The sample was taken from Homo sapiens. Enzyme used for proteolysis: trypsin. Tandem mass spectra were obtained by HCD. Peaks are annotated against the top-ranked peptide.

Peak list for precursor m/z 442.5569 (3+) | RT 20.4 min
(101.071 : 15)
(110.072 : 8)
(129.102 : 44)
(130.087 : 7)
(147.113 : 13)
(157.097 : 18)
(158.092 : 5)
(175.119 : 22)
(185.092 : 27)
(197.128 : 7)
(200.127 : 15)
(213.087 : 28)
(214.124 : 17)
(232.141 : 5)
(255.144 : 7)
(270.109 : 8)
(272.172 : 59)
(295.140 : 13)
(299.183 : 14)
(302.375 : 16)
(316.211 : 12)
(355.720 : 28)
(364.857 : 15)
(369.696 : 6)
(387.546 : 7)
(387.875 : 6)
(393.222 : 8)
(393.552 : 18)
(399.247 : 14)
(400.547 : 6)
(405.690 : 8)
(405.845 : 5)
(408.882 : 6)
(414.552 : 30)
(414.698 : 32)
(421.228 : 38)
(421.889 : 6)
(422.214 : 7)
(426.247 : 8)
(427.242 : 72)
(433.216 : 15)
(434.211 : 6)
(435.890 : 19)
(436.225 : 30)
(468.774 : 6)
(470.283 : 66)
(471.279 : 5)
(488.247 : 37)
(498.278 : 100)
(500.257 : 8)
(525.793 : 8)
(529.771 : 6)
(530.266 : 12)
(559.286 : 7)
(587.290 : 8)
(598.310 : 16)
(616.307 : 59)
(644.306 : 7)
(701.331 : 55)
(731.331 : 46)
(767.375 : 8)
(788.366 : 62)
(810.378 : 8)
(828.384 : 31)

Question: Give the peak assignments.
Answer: [(175.119, "y1"), (272.172, "y2"), (488.247, "y4"), (559.286, "y5"), (616.307, "y6"), (731.331, "y7"), (828.384, "y8"), (414.698, "y8^2"), (299.183, "b3"), (427.242, "b4"), (214.124, "b4^2"), (498.278, "b5"), (767.375, "b8"), (158.092, "y1-17"), (255.144, "y2-17"), (810.378, "y8-18"), (405.690, "y8-18^2"), (399.247, "a4"), (470.283, "a5"), (185.092, "int PD-28"), (213.087, "int PD"), (270.109, "int PDG"), (101.071, "imm(Q)")]

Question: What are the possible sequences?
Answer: RAAQAPDGASEPR, 99%

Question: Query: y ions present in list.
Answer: y1, y2, y4, y5, y6, y7 and y8.

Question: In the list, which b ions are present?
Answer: b3, b4, b5 and b8.

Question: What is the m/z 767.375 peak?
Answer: The ion b8 accounts for m/z 767.375: the first 8 residues (RAAQAPDG), charge 1+.

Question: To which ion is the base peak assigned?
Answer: The signal at m/z 498.278 is annotated b5: the first 5 residues (RAAQA), charge 1+.